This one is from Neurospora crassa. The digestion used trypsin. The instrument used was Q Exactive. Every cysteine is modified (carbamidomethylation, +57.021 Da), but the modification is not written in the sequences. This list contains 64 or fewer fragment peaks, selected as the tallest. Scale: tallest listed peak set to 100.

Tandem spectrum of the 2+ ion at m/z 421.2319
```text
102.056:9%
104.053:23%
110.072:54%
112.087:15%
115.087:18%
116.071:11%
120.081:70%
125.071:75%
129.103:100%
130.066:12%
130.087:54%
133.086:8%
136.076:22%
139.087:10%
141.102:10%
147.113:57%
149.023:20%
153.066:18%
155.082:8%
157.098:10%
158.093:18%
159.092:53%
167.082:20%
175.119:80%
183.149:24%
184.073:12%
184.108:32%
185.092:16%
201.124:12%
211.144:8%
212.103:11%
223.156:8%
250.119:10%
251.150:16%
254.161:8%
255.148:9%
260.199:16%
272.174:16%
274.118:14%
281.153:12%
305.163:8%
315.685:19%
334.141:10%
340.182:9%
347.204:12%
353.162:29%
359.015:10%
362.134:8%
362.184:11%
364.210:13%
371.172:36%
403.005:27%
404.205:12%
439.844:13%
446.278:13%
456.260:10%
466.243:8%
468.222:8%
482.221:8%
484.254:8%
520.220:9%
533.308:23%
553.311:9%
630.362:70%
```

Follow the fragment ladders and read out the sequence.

Precursor m/z 421.2319, charge 2+, neutral mass 840.449 Da.

y-ion series, C-terminus onward, starting at 19.018 (water plus a proton):
y1 147.113: +128.095 = K
y2 260.199: +113.086 = L/I
y3 446.278: +186.079 = W
y4 533.308: +87.030 = S
y5 630.362: +97.054 = P
What is left from the last y ion to MH+: 211.09 = a gap that may be N + P (this step gives no order)

Putting the steps together: (211.09 Da)PSWLK. This is not a full sequence. Any L could be I.

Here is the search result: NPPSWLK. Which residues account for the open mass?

The gap of 211.09 is NP, calculated 211.096.
Its calculated mass is 840.449 Da, and the precursor gives 840.449.

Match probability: 99%
Fragment ions: 129.103 y1-H2O; 130.087 y1-NH3; 147.113 y1; 159.092 W immonium; 184.108 a2; 212.103 b2; 260.199 y2; 315.685 y5²⁺; 353.162 internal PSW-H2O; 364.210 y6²⁺; 371.172 internal PSW; 446.278 y3; 468.222 internal PPSW; 484.254 internal PSWL; 533.308 y4; 630.362 y5